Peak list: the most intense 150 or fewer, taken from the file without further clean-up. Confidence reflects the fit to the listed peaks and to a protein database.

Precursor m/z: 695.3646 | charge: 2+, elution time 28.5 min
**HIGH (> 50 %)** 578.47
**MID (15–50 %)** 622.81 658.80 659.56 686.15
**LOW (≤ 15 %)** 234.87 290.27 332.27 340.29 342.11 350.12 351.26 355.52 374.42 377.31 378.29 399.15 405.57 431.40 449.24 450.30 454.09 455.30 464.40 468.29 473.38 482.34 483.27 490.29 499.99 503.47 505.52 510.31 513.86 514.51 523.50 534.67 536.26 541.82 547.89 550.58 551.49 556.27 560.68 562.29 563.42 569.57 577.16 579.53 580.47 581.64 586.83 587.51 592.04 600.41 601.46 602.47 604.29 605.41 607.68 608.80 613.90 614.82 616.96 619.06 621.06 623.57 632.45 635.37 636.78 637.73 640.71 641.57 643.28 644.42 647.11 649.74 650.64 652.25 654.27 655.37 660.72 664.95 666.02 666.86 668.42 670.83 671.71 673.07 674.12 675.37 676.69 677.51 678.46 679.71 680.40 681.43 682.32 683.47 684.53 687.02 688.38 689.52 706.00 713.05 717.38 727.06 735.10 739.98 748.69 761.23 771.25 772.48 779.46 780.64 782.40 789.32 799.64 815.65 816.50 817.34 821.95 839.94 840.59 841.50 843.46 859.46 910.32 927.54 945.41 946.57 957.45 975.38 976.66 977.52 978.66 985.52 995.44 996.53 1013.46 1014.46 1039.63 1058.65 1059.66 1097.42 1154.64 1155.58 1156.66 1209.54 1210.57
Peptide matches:
  SFPIEQSSHPVR[Label:13C(6)] (very high)
Elemental formula: C55[13C]6H94N18O19; Calculated monoisotopic mass: 1388.7144 Da; Cleavages seen: 6 of 11; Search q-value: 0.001; From protein: WD repeat-containing protein 13 (Wdr13, Q91V09); Taxon: Mus musculus; Neutral mass: 1388.715 Da; Order not fixed by the main ion series: S1-F2, P3-I4, S8-H9, P10-R12
Annotation: 377.31 y3+, 601.46 y5+, 688.38 y6+, 816.50 y7+, 945.41 y8+, 1155.58 y10+, 578.47 y10++, 1013.46 b9+, 995.44 b9-H2O+, 686.15 prec-H2O++, 378.29 y3+ iso1, 602.47 y5+ iso1, 689.52 y6+ iso1, 817.34 y7+ iso1, 946.57 y8+ iso1, 996.53 b9-H2O+ iso1, 1014.46 b9+ iso1, 1156.66 y10+ iso1

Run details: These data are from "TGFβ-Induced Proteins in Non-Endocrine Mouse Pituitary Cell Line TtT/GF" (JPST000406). This one is from Mus musculus. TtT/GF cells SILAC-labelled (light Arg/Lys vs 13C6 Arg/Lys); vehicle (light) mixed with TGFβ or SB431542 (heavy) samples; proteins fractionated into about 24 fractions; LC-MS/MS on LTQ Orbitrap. Sample conditions: strain: TtT/GF; material: cultured cells; silac mix: vehicle (light) and SB431542 TGFβ receptor I inhibitor (heavy); fraction: fraction 15. Digestion: trypsin. MS instrument: LTQ Orbitrap. Fragments were measured at unit resolution, so match them within 0.5 m/z.